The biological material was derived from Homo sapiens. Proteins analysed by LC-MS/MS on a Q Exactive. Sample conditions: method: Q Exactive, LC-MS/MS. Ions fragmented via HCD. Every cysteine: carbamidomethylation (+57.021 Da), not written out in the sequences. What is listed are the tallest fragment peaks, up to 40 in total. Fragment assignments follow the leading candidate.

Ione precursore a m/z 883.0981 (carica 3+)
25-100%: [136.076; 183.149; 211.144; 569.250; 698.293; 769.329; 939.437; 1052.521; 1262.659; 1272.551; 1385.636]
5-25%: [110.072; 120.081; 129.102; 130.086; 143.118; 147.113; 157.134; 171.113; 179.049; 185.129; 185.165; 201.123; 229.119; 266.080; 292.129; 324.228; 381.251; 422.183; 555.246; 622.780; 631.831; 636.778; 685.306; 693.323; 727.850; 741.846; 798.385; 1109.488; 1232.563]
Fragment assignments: 179.05: y1 | 266.08: y2 | 422.18: y3 | 569.25: y4 | 698.29: y5 | 769.33: y6 | 939.44: y8 | 1052.52: y9 | 1262.66: y11 | 631.83: y11++ | 185.13: b2 | 1109.49: b10 | 555.25: b10++ | 1272.55: b11 | 636.78: b11++ | 1385.64: b12 | 693.32: b12++ | 741.85: b13++ | 798.39: b14++ | 157.13: a2 | 143.12: int. LG-CO | 171.11: int. LG | 183.15: int. LP-CO | 201.12: int. SL | 211.14: int. LP | 324.23: int. LPI | 381.25: int. PILG | 110.07: H immonium | 120.08: F immonium | 136.08: Y immonium
Proposed peptide: IANDN(+0.98)SLNHEYLPILGLAEFRSC (35%); IANDNSLN(+0.98)HEYLPILGLAEFRSC (35%); IAN(+0.98)DNSLNHEYLPILGLAEFRSC (30%)
Protein: Aspartate aminotransferase, cytoplasmic (GOT1, P17174) | Protein positions: 61-83 | Measured neutral mass: 2646.272 Da